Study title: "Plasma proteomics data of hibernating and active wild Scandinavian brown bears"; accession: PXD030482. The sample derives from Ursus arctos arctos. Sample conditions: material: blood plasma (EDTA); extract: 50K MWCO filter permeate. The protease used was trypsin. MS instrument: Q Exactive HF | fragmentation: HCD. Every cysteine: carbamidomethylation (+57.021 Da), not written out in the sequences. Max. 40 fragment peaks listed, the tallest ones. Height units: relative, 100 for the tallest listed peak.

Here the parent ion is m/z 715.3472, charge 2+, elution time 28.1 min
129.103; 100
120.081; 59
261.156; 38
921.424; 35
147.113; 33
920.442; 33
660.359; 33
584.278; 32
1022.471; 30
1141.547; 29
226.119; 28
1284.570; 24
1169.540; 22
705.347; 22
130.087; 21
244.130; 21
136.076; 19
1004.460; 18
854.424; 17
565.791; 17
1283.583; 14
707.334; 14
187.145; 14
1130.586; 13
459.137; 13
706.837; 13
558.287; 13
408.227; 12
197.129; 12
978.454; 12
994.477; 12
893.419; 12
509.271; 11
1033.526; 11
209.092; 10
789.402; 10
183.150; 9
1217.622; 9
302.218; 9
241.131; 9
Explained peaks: y1 147.113, y2 261.156, y3 408.227, y4 509.271, b5 705.347, b7 921.424, b8 1022.471, b9 1169.540, b10 1283.583, y1-18 129.103, y1-17 130.087, y2-17 244.130, y6-18 707.334, b2-17 241.131, b8-18 1004.460, a8 994.477, a9 1141.547, parent-17^2 706.837, imm. F 120.081
Potential peptides:
  TRNWFSETFNK, probability 0.99
Modified residues: none
Calculated monoisotopic mass: 1428.6786 Da
Explained intensity: 60%
Bonds covered: 5 of 10
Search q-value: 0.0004
Precursor neutral mass: 1428.680 Da